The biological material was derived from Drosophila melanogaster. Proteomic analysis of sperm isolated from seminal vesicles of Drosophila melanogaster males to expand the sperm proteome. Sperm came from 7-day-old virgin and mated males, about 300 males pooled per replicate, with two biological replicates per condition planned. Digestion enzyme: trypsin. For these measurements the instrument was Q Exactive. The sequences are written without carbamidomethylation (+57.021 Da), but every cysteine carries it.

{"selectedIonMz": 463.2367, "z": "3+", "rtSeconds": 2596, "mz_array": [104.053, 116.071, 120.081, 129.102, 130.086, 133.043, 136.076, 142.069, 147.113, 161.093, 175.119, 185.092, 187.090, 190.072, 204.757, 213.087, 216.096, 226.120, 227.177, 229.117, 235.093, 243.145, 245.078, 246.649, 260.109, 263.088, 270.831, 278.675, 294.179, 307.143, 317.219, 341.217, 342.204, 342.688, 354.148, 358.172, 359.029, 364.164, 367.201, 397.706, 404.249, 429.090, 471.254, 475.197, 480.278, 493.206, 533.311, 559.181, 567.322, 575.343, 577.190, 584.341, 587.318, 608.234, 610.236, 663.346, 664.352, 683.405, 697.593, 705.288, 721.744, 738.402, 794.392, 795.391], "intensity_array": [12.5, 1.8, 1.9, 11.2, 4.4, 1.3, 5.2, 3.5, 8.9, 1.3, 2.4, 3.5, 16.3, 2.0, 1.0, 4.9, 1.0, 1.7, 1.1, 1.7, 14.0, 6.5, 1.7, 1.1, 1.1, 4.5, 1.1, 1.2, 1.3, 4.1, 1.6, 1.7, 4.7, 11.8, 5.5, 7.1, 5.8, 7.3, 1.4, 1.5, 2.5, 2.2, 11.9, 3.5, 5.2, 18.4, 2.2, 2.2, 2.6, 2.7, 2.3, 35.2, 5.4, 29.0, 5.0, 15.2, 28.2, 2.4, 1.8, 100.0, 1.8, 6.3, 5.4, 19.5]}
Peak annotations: 147.113 -> y1 +K | 307.143 -> y2 +C | 364.164 -> y3 +G | 493.206 -> y4 +E | 608.234 -> y5 +D | 705.288 -> y6 +P | 243.145 -> b2 +NK | 358.172 -> b3 +D | 471.254 -> b4 +L | 584.341 -> b5 +L | 683.405 -> b6 +V | 342.204 -> b6++ | 129.102 -> y1-H2O | 130.086 -> y1-NH3 | 475.197 -> y4-H2O | 226.120 -> b2-NH3 | 185.092 -> PD-CO internal | 213.087 -> PD internal | 227.177 -> LL internal | 229.117 -> DL internal | 245.078 -> DE internal | 559.181 -> PDEGC internal | 133.043 -> immonium C(cam)
Peptide call: NKDLLVPDEGCK - very likely
PTMs: only the fixed ones; Elemental formula: C58H98N16O21S; Precursor error: +5.0 ppm; Share of listed intensity explained: 56%; Cleavages seen: 10 of 11; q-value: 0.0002; Source protein: Aconitate hydratase, mitochondrial (mAcon2, Q8T4D6); Residues: 320-331; Species: Drosophila melanogaster; Measured neutral mass: 1386.688 Da; Stretches of unproven order: N1-K2